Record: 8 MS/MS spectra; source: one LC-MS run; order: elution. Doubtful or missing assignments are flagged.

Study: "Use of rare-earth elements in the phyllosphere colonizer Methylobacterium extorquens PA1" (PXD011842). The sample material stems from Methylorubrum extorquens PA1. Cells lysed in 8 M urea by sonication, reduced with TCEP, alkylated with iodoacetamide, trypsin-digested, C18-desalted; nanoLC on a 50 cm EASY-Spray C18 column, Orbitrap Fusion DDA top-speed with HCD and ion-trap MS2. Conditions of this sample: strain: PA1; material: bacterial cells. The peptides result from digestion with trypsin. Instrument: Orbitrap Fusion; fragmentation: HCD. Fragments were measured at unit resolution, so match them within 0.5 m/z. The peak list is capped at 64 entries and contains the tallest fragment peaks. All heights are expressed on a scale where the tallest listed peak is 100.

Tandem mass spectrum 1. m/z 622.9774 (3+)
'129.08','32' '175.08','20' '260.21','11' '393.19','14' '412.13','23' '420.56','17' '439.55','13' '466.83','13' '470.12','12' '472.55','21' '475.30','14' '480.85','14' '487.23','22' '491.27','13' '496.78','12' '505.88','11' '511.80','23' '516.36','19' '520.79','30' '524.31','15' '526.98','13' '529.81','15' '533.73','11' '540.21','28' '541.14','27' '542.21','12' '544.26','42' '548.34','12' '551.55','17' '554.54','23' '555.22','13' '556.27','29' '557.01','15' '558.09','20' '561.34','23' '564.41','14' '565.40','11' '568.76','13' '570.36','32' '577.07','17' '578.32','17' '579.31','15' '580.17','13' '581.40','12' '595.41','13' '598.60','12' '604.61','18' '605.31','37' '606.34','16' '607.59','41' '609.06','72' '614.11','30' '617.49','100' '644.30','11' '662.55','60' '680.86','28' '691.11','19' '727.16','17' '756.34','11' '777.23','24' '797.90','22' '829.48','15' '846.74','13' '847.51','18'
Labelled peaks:
y(1) 175.08
y(4) 487.23
y(10)++ 529.81
y(12)++ 614.11
y(13)++ 662.55
y(14)++ 727.16
b(4) 544.26
b(9)++ 511.80
b(10)++ 540.21
b(13)++ 691.11
Candidates:
  [Carbamyl]-NRTEPPAGRGEGDNVVR 0.60

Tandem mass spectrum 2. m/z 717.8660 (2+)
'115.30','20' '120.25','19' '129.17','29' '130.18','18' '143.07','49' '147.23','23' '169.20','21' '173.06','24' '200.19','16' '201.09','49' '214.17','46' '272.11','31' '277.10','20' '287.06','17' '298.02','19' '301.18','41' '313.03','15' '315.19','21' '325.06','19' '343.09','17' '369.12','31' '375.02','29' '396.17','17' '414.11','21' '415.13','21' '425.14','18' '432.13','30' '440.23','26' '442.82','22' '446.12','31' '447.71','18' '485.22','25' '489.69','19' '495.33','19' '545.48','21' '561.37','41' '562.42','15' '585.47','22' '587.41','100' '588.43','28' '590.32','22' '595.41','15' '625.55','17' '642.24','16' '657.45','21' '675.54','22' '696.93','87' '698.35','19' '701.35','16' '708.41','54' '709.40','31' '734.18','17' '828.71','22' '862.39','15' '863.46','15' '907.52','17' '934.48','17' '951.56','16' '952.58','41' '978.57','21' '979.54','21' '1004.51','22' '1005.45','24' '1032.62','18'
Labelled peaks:
y(1) 147.23
y(4) 446.12
y(5) 561.37
y(6) 708.41
y(7)++ 440.23
b(2) 143.07
b(3) 214.17
b(4) 343.09
b(5) 414.11
b(6) 485.22
y(1)-H2O 129.17
y(9)-NH3 1004.51
b(4)-H2O 325.06
b(5)-H2O 396.17
a(2) 115.30
a(4) 315.19
immonium F 120.25
y(5) isotope 562.42
Candidates:
  AAAEAAAK[Carbamyl]FDGIEK 0.90
PTMs: carbamylation on K8

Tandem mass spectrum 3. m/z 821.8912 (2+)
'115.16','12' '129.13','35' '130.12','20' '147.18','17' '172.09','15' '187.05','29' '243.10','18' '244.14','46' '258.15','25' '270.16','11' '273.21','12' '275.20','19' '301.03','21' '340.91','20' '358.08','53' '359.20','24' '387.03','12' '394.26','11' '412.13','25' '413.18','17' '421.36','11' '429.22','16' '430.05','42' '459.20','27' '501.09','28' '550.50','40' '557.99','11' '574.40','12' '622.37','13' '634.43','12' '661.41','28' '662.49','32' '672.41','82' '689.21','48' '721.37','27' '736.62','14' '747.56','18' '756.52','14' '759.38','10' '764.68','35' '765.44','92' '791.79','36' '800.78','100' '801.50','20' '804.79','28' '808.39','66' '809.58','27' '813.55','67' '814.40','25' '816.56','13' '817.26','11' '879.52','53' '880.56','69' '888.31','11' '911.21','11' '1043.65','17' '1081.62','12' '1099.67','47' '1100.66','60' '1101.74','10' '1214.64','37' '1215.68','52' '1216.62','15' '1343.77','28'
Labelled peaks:
y(1) 147.18
y(2) 275.20
y(4) 459.20
y(5) 574.40
y(6) 661.41
y(7) 808.39
y(8) 879.52
y(10) 1099.67
y(10)++ 550.50
y(11) 1214.64
y(14)++ 736.62
b(1) 115.16
b(2) 172.09
b(3) 301.03
b(4) 358.08
b(5) 429.22
y(1)-H2O 129.13
y(2)-NH3 258.15
y(10)-H2O 1081.62
b(9)-H2O 817.26
a(3) 273.21
y(7) isotope 809.58
Candidates:
  [Carbamyl]-AGEGADGYAFSDALKK 0.80

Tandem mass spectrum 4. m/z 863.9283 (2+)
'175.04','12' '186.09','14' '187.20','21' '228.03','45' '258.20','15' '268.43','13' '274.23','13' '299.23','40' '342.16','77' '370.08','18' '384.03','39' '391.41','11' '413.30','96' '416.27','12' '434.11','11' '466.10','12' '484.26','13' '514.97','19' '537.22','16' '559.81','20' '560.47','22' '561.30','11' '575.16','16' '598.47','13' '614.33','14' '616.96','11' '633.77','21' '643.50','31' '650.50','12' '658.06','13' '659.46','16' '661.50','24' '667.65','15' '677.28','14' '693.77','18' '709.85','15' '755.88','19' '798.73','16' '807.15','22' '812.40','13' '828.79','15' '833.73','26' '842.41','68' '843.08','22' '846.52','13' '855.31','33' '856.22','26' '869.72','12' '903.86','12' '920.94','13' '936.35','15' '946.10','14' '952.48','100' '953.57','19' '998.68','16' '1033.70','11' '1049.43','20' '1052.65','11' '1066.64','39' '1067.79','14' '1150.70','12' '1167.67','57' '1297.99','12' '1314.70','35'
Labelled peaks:
y(1) 175.04
y(3) 466.10
y(5) 667.65
y(8) 952.48
y(9) 1066.64
y(10) 1167.67
y(11) 1314.70
y(11)++ 658.06
y(14)++ 807.15
b(2) 228.03
b(3) 342.16
b(4) 413.30
b(5) 560.47
b(6) 661.50
b(6)-H2O 643.50
y(8) isotope 953.57
y(9) isotope 1067.79
Candidates:
  [Carbamyl]-ALNAFTNPSTNSYKR 0.90
PTMs: carbamylation on the N-terminus

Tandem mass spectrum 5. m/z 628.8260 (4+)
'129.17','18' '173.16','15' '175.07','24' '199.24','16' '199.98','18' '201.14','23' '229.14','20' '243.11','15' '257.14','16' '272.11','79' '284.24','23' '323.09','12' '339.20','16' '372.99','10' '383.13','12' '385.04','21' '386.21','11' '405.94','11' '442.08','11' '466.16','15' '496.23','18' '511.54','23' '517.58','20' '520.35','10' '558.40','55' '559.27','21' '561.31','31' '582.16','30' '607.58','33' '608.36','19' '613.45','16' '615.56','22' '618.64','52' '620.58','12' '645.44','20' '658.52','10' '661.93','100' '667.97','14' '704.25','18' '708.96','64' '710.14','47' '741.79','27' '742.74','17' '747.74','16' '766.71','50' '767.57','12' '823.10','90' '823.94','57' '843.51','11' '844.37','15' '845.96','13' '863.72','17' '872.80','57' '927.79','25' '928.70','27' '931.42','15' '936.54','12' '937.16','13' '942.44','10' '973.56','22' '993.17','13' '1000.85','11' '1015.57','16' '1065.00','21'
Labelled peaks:
y(1) 175.07
y(5) 645.44
y(12)++ 708.96
y(13)++ 766.71
y(13)+++ 511.54
y(14)++ 823.10
y(15)++ 872.80
y(15)+++ 582.16
y(16)++ 936.54
y(17)++ 1000.85
y(19)++ 1065.00
b(2) 272.11
b(3) 385.04
b(4) 442.08
Candidates:
  [Carbamyl]-DLLGAQQVLDSDHFGLDKVKDR 0.40

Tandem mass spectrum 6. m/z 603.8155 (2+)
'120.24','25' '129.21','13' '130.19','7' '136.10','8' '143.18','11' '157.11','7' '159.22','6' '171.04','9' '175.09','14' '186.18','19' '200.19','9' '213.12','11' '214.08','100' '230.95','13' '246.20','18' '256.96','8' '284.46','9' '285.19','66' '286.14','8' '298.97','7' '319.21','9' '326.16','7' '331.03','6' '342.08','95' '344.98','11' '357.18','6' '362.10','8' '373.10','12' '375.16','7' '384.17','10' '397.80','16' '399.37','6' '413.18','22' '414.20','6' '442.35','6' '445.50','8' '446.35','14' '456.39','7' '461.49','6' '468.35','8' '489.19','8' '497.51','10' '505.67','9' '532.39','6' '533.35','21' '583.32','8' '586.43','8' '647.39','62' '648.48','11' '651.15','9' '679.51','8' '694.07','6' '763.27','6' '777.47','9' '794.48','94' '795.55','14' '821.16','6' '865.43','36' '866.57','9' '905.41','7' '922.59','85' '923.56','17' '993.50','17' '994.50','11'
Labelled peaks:
y(1) 175.09
y(2) 246.20
y(4) 446.35
y(5) 533.35
y(6) 647.39
y(7) 794.48
y(7)++ 397.80
y(8) 865.43
y(9) 922.59
y(10) 993.50
y(10)++ 497.51
b(2) 214.08
b(3) 285.19
b(4) 342.08
b(5) 413.18
y(1)-H2O 157.11
y(7)-NH3 777.47
y(9)-NH3 905.41
a(2) 186.18
a(6) 532.39
immonium F 120.24
b(5) isotope 414.20
y(6) isotope 648.48
y(7) isotope 795.55
y(8) isotope 866.57
y(9) isotope 923.56
y(10) isotope 994.50
Candidates:
  [Carbamyl]-GLAGAFNSSIAR 0.90
PTMs: carbamylation on the N-terminus

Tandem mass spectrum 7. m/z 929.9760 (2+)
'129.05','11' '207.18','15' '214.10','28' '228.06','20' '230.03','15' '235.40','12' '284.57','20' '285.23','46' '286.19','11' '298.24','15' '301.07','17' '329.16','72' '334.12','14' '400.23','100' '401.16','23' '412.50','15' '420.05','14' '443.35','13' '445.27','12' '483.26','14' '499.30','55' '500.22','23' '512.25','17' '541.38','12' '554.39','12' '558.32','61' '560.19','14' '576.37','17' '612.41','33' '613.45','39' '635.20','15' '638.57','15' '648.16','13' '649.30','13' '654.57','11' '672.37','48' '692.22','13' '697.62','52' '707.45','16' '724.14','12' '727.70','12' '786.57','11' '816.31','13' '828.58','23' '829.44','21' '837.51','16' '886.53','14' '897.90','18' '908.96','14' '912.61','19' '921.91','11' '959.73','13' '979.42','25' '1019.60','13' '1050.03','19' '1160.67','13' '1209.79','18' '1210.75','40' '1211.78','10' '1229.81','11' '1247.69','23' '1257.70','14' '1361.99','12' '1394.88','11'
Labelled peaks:
y(5) 558.32
y(6) 672.37
y(8) 828.58
y(11) 1160.67
y(12) 1247.69
b(2) 230.03
b(3) 329.16
b(4) 400.23
b(5) 499.30
b(6) 612.41
y(2)-H2O 214.10
y(5)-NH3 541.38
b(4) isotope 401.16
b(5) isotope 500.22
Candidates:
  [Carbamyl]-GEVAVISGFQGVNPQTGR 0.90
PTMs: carbamylation on the N-terminus

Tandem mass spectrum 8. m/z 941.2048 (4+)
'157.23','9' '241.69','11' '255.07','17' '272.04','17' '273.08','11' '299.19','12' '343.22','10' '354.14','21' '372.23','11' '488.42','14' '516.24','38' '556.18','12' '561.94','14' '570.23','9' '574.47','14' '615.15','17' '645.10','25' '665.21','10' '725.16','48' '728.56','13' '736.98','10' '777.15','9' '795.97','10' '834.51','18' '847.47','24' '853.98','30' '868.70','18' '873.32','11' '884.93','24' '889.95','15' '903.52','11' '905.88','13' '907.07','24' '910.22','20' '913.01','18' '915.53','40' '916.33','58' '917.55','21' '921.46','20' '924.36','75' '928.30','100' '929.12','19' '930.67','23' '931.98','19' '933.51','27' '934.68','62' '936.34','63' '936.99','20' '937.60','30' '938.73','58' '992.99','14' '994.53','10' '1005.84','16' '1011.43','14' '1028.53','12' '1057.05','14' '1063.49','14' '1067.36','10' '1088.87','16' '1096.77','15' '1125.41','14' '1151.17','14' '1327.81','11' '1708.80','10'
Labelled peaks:
y(2) 272.04
y(4) 516.24
y(5) 645.10
y(7) 847.47
y(8) 994.53
b(4) 372.23
b(6) 556.18
b(9) 915.53
b(17)++ 928.30
b(20)++ 1063.49
b(4)-H2O 354.14
b(3)-H2O or y(2)-NH3 255.07
y(17)++ or b(26)+++ 889.95
parent-H2O++++ 936.99
Candidates:
  [Carbamyl]-GATVIAIMDPYGHEDELKAAAEAGVNTFAMELMPR 0.35